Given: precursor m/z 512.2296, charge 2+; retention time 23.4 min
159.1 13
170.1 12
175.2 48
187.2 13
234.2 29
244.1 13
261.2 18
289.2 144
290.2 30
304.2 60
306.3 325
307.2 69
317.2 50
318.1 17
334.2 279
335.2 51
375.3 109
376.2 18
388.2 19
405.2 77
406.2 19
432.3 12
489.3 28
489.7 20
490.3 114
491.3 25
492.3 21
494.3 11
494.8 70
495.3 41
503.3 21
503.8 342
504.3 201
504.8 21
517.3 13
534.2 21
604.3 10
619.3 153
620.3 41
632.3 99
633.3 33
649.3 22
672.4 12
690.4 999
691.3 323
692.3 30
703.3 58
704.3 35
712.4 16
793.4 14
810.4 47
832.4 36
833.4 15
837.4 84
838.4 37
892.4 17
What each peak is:
690.4 y6
306.3 a2
691.3 y6 iso1
334.2 b2
619.3 y5
490.3 y4
375.3 y3
632.3 b5-NH3
837.4 y7
405.2 b3
304.2 y2
317.2 b2-NH3
175.2 y1
620.3 y5 iso1
838.4 y7 iso1
633.3 b5-NH3 iso1
491.3 y4 iso1
649.3 b5
503.3 p-H2O++
534.2 b4
406.2 b3 iso1
376.2 y3 iso1
Sequences that fit:
#1 WFAEDAER [0.99]
PTMs: none; Monoisotopic mass: 1022.4458 Da; Error: -1.1 ppm; Bonds covered: 7 of 7; Taxon: Bifidobacterium longum; Precursor neutral mass: 1022.445 Da

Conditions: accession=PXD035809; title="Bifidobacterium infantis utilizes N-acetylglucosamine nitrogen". Organisms in this study: Bifidobacterium longum subsp. infantis and Bifidobacterium longum subsp. infantis ATCC 15697 = JCM 1222 = DSM 20088. Sample conditions: strain: ATCC 15697 (UMA 272); material: cells; medium: modified MRS with L-cysteine 0.03% only; time: mid-exponential phase. Proteins were subjected to digestion with trypsin. Note that the instrument was Orbitrap Fusion. Fragments were measured at unit resolution, so match them within 0.5 m/z.